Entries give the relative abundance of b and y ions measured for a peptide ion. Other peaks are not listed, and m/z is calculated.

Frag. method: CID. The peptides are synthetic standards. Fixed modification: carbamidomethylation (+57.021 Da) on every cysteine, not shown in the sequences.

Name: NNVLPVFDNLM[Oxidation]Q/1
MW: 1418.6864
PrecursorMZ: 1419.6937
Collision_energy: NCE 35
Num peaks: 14
521.24 2 y4+
636.27 2 y5+
637.37 6 b6+
783.33 17 y6+
784.44 5 b7+
882.40 3 y7+
899.46 5 b8+
979.46 100 y8+
1013.51 4 b9+
1092.54 41 y9+
1126.59 21 b10+
1191.61 6 y10+
1273.62 22 b11+
1305.65 4 y11+

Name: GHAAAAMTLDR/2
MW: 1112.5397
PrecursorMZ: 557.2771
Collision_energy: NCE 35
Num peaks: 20
175.12 4 y1+
195.09 34 b2+
266.12 31 b3+
290.15 4 y2+
337.16 17 b4+
403.23 5 y3+
408.20 26 b5+
470.22 2 b10++
479.24 23 b6+
504.28 16 y4+
528.77 5 y10++
610.28 11 b7+
635.32 27 y5+
706.36 48 y6+
711.32 4 b8+
777.39 47 y7+
824.41 3 b9+
848.43 62 y8+
919.47 100 y9+
939.44 7 b10+

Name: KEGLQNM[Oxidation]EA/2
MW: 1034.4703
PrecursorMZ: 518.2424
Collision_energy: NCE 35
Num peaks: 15
219.10 4 y2+
258.14 5 b2+
315.17 1 b3+
366.13 8 y3+
409.20 9 b7++
428.25 21 b4+
473.72 100 b8++
480.18 28 y4+
556.31 31 b5+
608.23 13 y5+
670.35 9 b6+
721.32 2 y6+
778.34 8 y7+
817.39 22 b7+
946.43 2 b8+

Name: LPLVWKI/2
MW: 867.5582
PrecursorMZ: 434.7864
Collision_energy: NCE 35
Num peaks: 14
132.10 2 y1+
211.14 14 b2+
260.20 3 y2+
324.23 7 b3+
329.72 6 y5++
369.24 23 b6++
378.24 100 y6++
423.30 8 b4+
446.28 12 y3+
545.34 13 y4+
609.38 10 b5+
658.43 27 y5+
737.47 10 b6+
755.48 17 y6+

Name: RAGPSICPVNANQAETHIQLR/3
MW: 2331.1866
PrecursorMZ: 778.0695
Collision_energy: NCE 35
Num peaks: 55
285.17 2 b3+
288.20 6 y2+
333.71 6 y5++
371.69 3 b7++
382.22 5 b4+
384.23 13 y6++
416.26 35 y3+
420.21 3 b8++
448.75 3 y7++
469.25 10 b5+
484.27 6 y8++
526.77 7 b10++
529.35 42 y4+
548.30 7 y9++
562.29 25 b11++
582.34 32 b6+
605.32 14 y10++
619.31 12 b12++
640.84 11 y11++
666.40 43 y5+
683.34 47 b13++
697.86 26 y12++
718.86 21 b14++
742.37 100 b7+
747.39 12 y13++
767.45 62 y6+
783.38 1 b15++
795.92 12 y14++
833.90 6 b16++
839.42 3 b8+
875.94 10 y15++
896.49 71 y7+
902.43 30 b17++
932.48 5 y16++
938.49 49 b9+
958.97 43 b18++
967.53 79 y8+
975.99 2 y17++
1023.00 21 b19++
1024.52 6 y18++
1052.53 24 b10+
1079.54 35 b20++
1088.55 6 y20++
1095.59 28 y9+
1123.57 21 b11+
1209.63 20 y10+
1237.61 12 b12+
1280.67 12 y11+
1365.67 7 b13+
1394.71 10 y12+
1436.71 4 b14+
1493.78 1 y13+
1565.75 6 b15+
1590.83 2 y14+
1666.80 3 b16+

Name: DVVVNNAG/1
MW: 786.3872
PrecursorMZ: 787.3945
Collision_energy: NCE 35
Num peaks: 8
314.17 6 b3+
375.16 14 y4+
413.24 8 b4+
474.23 20 y5+
527.28 8 b5+
573.30 15 y6+
641.33 27 b6+
712.36 100 b7+

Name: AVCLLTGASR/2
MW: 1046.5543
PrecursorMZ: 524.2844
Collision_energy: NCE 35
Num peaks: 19
171.11 5 b2+
175.12 3 y1+
246.13 2 y5++
262.15 19 y2+
331.14 26 b3+
333.19 14 y3+
390.21 73 y4+
439.23 100 y8++
444.23 24 b4+
488.77 2 y9++
491.26 72 y5+
557.31 47 b5+
604.34 49 y6+
658.36 50 b6+
715.38 7 b7+
717.43 33 y7+
786.42 16 b8+
873.45 6 b9+
877.46 33 y8+